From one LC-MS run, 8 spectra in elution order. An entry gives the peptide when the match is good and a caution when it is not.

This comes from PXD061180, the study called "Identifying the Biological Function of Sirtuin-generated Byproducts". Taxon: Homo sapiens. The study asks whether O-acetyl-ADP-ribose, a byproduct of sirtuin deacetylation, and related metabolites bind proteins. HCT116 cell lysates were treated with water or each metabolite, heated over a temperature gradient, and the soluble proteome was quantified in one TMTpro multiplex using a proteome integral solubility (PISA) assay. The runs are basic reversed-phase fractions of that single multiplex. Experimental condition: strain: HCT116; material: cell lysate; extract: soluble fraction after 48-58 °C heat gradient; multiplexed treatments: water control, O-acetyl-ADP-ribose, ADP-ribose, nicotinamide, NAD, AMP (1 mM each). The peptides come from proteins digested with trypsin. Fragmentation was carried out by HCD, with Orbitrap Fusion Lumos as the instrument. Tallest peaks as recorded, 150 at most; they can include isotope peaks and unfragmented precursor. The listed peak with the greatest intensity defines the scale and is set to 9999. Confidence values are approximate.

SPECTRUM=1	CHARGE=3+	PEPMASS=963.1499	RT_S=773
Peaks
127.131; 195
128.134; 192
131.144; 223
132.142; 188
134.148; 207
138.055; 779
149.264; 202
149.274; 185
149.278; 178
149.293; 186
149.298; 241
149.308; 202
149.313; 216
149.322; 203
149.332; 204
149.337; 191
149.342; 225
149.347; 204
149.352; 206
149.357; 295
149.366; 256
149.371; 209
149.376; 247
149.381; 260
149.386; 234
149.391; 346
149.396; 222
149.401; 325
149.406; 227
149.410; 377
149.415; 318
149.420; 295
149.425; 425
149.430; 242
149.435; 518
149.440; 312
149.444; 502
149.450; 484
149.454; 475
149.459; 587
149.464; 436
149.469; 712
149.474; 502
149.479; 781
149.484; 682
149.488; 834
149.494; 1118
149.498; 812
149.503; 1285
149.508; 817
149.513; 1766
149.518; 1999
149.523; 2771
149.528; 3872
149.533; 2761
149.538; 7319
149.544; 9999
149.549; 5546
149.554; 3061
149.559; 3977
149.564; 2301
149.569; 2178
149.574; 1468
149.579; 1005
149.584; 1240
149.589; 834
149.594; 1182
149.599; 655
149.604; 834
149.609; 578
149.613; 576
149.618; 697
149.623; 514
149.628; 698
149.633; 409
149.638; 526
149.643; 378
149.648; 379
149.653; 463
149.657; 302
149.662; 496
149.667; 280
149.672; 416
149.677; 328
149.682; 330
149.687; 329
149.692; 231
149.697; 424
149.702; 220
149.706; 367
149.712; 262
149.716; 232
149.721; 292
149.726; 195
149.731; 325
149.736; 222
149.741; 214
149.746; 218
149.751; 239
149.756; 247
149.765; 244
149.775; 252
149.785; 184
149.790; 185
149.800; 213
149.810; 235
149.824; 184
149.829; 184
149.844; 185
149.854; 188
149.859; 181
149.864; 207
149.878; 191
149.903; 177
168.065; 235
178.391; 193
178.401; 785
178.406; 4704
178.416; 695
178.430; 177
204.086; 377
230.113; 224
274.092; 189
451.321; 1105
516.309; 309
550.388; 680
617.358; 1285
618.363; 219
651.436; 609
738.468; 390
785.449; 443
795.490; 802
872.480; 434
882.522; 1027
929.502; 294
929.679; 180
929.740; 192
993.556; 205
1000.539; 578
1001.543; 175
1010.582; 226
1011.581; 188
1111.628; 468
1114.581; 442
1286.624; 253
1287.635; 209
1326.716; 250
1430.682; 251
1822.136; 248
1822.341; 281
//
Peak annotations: 617.358 b3 | 451.321 y1 | 882.522 y6 | 795.490 y5 | 550.388 y2 | 651.436 y3 | 1000.539 b8 | 1111.628 y8 | 785.449 b5 | 1114.581 b9 | 872.480 b6 | 738.468 y4 | 516.309 b2 | 929.502 b7 | 1286.624 b11 | 1430.682 b13 | 1326.716 y10 | 1010.582 y7 | 131.144 reporter | 618.363 b3 13C | 1287.635 b11 13C | 134.148 reporter | 993.556 y7-17 | 127.131 reporter | 128.134 reporter | 132.142 reporter | 1011.581 y7 13C | 1001.543 b8 13C
Interpretation: (tmtpro)-PNTPASGANGDGSMSQTQSGSTVK(tmtpro) - 90%

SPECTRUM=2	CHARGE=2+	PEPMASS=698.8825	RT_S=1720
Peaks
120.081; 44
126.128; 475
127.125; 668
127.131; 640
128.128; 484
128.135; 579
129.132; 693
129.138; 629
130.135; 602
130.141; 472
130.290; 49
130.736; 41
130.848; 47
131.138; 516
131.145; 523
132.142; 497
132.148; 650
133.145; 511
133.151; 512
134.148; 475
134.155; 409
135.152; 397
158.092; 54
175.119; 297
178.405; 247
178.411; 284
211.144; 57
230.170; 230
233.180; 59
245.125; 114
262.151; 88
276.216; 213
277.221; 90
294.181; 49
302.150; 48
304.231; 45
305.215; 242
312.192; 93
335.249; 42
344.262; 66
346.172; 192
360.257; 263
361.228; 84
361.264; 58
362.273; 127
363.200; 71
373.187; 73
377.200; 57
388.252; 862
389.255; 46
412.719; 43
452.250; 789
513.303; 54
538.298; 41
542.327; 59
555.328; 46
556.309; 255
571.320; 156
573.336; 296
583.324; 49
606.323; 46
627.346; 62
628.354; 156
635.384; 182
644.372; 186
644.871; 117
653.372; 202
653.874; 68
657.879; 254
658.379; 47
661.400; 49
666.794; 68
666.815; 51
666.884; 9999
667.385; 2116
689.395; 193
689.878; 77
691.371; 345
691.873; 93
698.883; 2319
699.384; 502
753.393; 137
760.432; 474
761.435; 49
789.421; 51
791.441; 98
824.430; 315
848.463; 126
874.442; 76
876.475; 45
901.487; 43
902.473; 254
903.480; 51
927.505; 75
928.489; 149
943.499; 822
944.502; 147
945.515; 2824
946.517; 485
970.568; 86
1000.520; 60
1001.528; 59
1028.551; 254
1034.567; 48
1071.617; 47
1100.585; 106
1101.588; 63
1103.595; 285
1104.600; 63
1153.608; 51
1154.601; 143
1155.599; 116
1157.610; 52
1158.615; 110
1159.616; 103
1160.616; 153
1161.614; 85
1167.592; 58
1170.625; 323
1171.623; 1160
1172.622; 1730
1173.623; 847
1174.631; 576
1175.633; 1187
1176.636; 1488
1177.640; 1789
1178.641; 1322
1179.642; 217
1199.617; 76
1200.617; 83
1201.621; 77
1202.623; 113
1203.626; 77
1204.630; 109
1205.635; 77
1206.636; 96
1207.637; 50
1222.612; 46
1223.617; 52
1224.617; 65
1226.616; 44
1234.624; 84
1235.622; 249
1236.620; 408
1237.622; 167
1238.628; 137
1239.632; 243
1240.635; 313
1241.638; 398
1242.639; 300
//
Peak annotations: 666.884 parent-64(2+) | 945.515 y9 | 698.883 parent(2+) | 667.385 parent-64(2+) 13C | 452.250 b1 | 129.132 reporter | 127.125 reporter | 132.148 reporter | 127.131 reporter | 129.138 reporter | 130.135 reporter | 128.135 reporter | 131.145 reporter | 131.138 reporter | 133.151 reporter | 133.145 reporter | 699.384 parent(2+) 13C | 132.142 reporter | 946.517 y9 13C | 128.128 reporter | 126.128 reporter | 134.148 reporter | 760.432 b5-64 | 130.141 reporter | 134.155 reporter | 135.152 reporter | 824.430 b5 | 175.119 y1 | 573.336 y5 | 556.309 y5-17 | 305.215 tag ion | 689.395 b4-64 | 346.172 y3-17 | 644.372 y6 | 928.489 y9-17 | 753.393 b4 | 848.463 y8 | 245.125 y2-17 | 1204.630 b9-18 | 791.441 y7 | 1206.636 b9-18 13C2 | 262.151 y2 | 970.568 b7-64 | 1205.635 b9-18 13C | 689.878 parent-18(2+) | 927.505 y9-18 | 363.200 y3 | 627.346 y6-17 | 542.327 b3-64 | 158.092 y1-17 | 1207.637 b9-18 13C3 | 761.435 b5-64 13C | 1034.567 b7 | 1071.617 b8-64 | 606.323 b3 | 555.328 y5-18 | 120.081 imm(F)
Interpretation: (tmtpro)-M(ox)PGFAPLTSR - 99%

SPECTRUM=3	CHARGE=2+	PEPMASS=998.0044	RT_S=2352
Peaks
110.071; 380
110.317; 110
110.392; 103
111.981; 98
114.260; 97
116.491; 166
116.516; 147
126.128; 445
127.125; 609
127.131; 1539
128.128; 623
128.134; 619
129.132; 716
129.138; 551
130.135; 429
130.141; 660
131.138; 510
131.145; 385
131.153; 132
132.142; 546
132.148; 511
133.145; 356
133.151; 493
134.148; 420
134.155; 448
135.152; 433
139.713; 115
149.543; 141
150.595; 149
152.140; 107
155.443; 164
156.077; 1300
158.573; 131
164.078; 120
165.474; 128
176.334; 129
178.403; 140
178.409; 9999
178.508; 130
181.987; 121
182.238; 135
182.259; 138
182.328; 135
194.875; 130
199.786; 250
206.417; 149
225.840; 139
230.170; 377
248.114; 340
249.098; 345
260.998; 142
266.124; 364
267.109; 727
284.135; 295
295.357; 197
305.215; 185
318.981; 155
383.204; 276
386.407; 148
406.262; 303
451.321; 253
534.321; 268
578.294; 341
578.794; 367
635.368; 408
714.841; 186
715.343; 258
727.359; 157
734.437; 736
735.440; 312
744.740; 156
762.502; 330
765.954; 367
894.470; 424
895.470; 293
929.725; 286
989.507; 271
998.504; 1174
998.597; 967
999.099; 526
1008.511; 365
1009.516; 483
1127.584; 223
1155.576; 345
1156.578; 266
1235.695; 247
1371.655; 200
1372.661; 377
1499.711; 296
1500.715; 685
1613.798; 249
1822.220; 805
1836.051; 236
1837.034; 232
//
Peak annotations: 127.131 reporter | 156.077 y1 | 734.437 b4 | 267.109 y2-17 | 129.132 reporter | 130.141 reporter | 128.128 reporter | 128.134 reporter | 127.125 reporter | 129.138 reporter | 132.142 reporter | 132.148 reporter | 131.138 reporter | 133.151 reporter | 134.155 reporter | 126.128 reporter | 135.152 reporter | 130.135 reporter | 894.470 b5 | 134.148 reporter | 635.368 b3 | 131.145 reporter | 110.071 imm(H) | 1008.511 b6 | 266.124 y2-18 | 133.145 reporter | 1155.576 b7 | 735.440 b4 13C | 406.262 b1 | 1499.711 b11 | 284.135 y2 | 895.470 b5 13C | 383.204 y3 | 534.321 b2 | 1156.578 b7 13C | 1127.584 a7 | 1371.655 b9 | 305.215 tag ion
Interpretation: (tmtpro)-TQTVC(cam)NFTDGALVQH - 99%

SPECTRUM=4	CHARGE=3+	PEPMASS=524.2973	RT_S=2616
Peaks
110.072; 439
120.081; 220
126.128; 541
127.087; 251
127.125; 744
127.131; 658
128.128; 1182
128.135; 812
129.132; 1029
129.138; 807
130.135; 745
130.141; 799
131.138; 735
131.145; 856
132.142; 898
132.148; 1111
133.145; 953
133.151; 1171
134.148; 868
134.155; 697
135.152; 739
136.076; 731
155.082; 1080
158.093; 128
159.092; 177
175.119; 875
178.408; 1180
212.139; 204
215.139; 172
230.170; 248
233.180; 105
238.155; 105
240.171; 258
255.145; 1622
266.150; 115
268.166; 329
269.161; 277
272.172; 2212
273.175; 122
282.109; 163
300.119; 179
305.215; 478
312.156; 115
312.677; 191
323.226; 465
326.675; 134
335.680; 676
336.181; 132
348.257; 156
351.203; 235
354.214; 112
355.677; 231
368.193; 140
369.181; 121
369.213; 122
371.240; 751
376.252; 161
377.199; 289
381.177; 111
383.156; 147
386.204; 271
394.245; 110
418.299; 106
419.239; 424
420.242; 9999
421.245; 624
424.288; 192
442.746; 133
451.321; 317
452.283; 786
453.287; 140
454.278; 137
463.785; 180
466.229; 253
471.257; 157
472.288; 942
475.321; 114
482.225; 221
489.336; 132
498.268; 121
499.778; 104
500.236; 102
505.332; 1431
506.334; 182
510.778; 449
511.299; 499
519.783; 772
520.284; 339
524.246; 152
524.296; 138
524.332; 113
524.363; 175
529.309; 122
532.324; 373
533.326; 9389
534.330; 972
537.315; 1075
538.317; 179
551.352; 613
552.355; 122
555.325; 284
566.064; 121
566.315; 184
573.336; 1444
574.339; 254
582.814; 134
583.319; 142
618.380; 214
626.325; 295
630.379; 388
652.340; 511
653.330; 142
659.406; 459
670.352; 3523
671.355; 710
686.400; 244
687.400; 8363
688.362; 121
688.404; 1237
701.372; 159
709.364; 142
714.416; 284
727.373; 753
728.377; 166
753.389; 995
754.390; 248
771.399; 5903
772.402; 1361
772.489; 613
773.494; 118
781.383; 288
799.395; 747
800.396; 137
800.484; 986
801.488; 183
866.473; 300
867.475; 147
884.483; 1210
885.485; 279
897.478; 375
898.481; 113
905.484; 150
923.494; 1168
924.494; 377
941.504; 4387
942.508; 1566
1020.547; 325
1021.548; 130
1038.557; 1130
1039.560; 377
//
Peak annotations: none
Interpretation: none found

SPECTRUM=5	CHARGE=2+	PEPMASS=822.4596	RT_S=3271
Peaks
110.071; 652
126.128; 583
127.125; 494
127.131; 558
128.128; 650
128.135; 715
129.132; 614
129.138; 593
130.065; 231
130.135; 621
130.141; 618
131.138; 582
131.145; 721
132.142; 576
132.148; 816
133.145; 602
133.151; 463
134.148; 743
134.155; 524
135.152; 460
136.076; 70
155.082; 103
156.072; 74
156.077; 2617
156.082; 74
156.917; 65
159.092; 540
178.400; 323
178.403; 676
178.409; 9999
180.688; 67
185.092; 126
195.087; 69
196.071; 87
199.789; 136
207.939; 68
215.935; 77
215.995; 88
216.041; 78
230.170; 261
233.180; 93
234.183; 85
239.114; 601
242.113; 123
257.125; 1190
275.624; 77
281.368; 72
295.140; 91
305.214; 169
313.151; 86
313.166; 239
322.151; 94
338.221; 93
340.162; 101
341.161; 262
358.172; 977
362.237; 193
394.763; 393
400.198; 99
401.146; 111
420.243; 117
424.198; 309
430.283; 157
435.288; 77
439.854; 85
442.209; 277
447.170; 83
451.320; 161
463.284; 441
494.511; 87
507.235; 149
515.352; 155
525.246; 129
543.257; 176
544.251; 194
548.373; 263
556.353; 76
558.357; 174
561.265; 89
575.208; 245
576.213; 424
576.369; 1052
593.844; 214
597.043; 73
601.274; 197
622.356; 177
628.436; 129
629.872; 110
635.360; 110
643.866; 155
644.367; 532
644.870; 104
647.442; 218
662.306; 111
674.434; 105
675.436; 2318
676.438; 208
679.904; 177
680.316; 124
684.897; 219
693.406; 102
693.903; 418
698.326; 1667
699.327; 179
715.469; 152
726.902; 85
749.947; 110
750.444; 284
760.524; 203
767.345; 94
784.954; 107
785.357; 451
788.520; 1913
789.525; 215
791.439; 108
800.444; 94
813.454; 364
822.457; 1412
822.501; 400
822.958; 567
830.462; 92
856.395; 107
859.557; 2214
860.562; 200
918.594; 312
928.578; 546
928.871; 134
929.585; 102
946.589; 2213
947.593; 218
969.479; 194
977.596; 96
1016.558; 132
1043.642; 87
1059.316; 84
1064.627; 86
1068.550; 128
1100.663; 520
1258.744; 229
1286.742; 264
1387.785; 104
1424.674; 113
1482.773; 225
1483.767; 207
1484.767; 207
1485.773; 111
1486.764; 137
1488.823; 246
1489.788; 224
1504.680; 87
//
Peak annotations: 156.077 y1 | 675.436 b4 | 859.557 b6 | 946.589 b7 | 788.520 b5 | 698.326 y6 | 822.457 parent(2+) | 257.125 y2 | 576.369 b3 | 358.172 y3 | 132.148 reporter | 134.148 reporter | 131.145 reporter | 128.135 reporter | 110.071 imm(H) | 128.128 reporter | 130.135 reporter | 130.141 reporter | 129.132 reporter | 133.145 reporter | 239.114 y2-18 | 129.138 reporter | 126.128 reporter | 131.138 reporter | 132.142 reporter | 822.958 parent(2+) 13C | 127.131 reporter | 928.578 b7-18 | 159.092 imm(W) | 134.155 reporter | 1100.663 b9 | 127.125 reporter | 133.151 reporter | 135.152 reporter | 785.357 y7 | 463.284 b2 | 813.454 parent-18(2+) | 918.594 a7 | 442.209 int(PGWT) | 1286.742 b10 | 548.373 a3 | 341.161 int(PGW) | 1258.744 a10 | 947.593 b7 13C | 647.442 a4 | 789.525 b5 13C | 676.438 b4 13C | 760.524 a5 | 860.562 b6 13C | 601.274 y5 | 969.479 y9 | 544.251 y4 | 362.237 b1 | 699.327 y6 13C | 543.257 int(PGWTT) | 558.357 b3-18 | 305.214 tag ion | 1068.550 y10 | 185.092 int(SP) | 680.316 y6-18 | 242.113 int(SPG) | 856.395 y8 | 1387.785 b11 | 155.082 int(PG) | 929.585 b7-18 13C | 340.162 y3-18 | 767.345 y7-18 | 1043.642 b8 | 313.151 int(ASPG) | 435.288 a2
Interpretation: (tmtpro)-GTIVLASPGWTTH - 99%

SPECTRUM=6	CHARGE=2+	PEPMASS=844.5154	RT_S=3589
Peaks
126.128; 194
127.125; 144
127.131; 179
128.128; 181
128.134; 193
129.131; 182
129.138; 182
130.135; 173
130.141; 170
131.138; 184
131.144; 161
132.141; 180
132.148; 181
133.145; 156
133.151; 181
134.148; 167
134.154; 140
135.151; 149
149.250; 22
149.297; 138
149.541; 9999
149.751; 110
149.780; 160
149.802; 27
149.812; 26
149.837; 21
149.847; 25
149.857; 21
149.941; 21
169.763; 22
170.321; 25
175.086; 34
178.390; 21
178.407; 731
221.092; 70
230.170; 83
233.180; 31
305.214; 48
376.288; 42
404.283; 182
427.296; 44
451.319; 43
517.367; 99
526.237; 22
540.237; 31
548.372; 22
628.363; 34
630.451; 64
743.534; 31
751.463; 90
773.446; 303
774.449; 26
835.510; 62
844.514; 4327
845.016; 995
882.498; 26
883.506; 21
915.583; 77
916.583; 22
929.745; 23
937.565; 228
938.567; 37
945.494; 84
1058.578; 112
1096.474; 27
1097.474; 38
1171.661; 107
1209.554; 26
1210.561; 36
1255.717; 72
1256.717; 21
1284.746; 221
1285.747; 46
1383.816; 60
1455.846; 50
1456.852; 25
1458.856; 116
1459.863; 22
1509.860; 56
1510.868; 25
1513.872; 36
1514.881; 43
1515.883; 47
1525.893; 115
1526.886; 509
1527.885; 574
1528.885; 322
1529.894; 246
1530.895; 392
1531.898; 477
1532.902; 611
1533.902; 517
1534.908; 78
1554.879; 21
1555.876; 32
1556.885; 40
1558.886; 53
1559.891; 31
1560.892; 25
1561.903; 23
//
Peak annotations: 844.514 parent(2+) | 845.016 parent(2+) 13C | 937.565 b6 | 1284.746 y10 | 126.128 reporter | 128.134 reporter | 131.138 reporter | 404.283 b1 | 129.131 reporter | 129.138 reporter | 133.151 reporter | 132.148 reporter | 128.128 reporter | 132.141 reporter | 127.131 reporter | 130.135 reporter | 130.141 reporter | 134.148 reporter | 131.144 reporter | 133.145 reporter | 135.151 reporter | 127.125 reporter | 134.154 reporter | 1058.578 y8 | 1171.661 y9 | 517.367 b2 | 751.463 y5 | 945.494 y7 | 630.451 b3 | 835.510 parent-18(2+) | 305.214 tag ion | 1285.747 y10 13C | 451.319 y1 | 376.288 a1 | 938.567 b6 13C | 743.534 b4
Interpretation: (tmtpro)-VIILGDSGVGK(tmtpro), carrying a sodium ion in place of a proton (+21.982 Da) at an undetermined site - 40%

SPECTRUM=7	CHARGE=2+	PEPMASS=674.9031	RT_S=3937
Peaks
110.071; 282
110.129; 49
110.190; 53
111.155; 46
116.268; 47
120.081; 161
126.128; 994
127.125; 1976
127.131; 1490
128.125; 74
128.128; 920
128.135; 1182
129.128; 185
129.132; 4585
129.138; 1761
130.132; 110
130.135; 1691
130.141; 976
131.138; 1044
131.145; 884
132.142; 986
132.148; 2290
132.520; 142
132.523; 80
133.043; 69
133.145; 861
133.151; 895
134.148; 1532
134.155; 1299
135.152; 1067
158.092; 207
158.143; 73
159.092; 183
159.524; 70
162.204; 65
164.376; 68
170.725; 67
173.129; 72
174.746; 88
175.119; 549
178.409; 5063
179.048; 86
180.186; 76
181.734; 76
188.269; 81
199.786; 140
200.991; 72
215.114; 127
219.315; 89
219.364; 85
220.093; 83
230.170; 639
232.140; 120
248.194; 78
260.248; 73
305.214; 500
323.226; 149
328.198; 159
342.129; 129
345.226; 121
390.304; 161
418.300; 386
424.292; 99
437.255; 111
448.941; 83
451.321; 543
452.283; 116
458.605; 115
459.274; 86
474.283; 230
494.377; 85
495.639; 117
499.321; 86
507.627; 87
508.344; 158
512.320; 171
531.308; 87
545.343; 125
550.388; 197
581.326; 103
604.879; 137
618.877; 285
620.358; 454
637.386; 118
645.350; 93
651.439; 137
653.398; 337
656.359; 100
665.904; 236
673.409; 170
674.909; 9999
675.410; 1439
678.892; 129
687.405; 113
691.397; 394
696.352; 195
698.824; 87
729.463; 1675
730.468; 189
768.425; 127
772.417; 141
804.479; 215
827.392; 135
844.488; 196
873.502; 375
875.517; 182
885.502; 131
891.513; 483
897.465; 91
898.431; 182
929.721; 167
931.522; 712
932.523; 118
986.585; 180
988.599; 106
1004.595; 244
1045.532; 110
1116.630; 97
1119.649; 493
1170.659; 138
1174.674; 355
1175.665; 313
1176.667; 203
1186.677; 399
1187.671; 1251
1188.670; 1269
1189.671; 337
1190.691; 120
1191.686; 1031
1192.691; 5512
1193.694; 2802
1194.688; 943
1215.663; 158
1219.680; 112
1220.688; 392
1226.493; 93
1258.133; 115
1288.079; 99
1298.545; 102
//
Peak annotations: 674.909 parent(2+) | 129.132 reporter | 132.148 reporter | 127.125 reporter | 129.138 reporter | 130.135 reporter | 729.463 y7 | 134.148 reporter | 127.131 reporter | 675.410 parent(2+) 13C | 134.155 reporter | 128.135 reporter | 135.152 reporter | 131.138 reporter | 126.128 reporter | 132.142 reporter | 130.141 reporter | 128.128 reporter | 133.151 reporter | 131.145 reporter | 133.145 reporter | 931.522 y9 | 175.119 y1 | 305.214 tag ion | 891.513 b6 | 620.358 b3 | 691.397 b4 | 418.300 b1 | 873.502 b6-18 | 1004.595 b7 | 665.904 parent-18(2+) | 804.479 b5 | 158.092 y1-17 | 844.488 y8 | 730.468 y7 13C | 129.128 reporter | 986.585 b7-18 | 390.304 a1 | 328.198 y3-17 | 215.114 y2-17 | 545.343 y5 | 345.226 y3 | 232.140 y2 | 932.523 y9 13C | 130.132 reporter | 128.125 reporter
Interpretation: (tmtpro)-LSDAISIIGR - 90%

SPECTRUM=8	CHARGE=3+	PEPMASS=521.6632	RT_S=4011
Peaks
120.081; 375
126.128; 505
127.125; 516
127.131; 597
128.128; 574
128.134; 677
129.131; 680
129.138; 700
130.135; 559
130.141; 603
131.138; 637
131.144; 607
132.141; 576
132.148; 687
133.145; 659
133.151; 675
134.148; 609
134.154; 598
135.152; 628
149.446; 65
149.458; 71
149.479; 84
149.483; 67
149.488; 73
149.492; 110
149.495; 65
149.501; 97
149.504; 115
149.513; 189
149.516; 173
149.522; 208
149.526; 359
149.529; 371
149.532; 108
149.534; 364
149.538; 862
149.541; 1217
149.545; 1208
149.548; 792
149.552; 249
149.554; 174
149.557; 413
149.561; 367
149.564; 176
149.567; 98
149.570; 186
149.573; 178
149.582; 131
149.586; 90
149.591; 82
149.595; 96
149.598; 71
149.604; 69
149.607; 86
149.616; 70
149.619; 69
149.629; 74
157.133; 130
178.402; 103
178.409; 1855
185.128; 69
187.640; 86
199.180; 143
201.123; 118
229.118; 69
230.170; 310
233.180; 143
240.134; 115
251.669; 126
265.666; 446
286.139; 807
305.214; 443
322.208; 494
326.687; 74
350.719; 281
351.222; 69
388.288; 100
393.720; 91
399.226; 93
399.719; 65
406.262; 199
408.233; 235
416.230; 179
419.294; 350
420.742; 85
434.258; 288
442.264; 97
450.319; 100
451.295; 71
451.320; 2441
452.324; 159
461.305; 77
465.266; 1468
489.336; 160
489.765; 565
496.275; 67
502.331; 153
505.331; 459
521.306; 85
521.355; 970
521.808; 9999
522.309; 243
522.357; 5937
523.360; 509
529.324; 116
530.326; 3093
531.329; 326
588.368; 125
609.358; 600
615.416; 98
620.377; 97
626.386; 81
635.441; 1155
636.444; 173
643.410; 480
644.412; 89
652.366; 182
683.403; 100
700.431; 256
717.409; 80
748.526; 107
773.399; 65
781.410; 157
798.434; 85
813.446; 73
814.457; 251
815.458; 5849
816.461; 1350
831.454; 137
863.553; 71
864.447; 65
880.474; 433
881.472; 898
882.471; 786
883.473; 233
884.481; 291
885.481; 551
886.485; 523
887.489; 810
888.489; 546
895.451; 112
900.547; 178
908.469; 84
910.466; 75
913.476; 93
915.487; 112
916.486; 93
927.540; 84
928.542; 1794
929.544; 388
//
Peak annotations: 815.458 b5 | 530.326 b2 | 451.320 y1 | 928.542 b6 | 816.461 b5 13C | 635.441 y3 | 286.139 int(LGD) | 129.138 reporter | 132.148 reporter | 129.131 reporter | 128.134 reporter | 133.151 reporter | 133.145 reporter | 131.138 reporter | 135.152 reporter | 134.148 reporter | 131.144 reporter | 130.141 reporter | 134.154 reporter | 127.131 reporter | 132.141 reporter | 128.128 reporter | 130.135 reporter | 127.125 reporter | 126.128 reporter | 643.410 b3 | 505.331 y2-17 | 305.214 tag ion | 929.544 b6 13C | 531.329 b2 13C | 700.431 b4 | 900.547 a6 | 636.444 y3 13C | 452.324 y1 13C | 502.331 a2 | 748.526 y4 | 683.403 b4-17 | 615.416 a3 | 399.226 int(LGDL) | 644.412 b3 13C | 798.434 b5-17 | 626.386 b3-17 | 863.553 y5
Interpretation: (tmtpro)-PQLGDLLAK(tmtpro) - 99%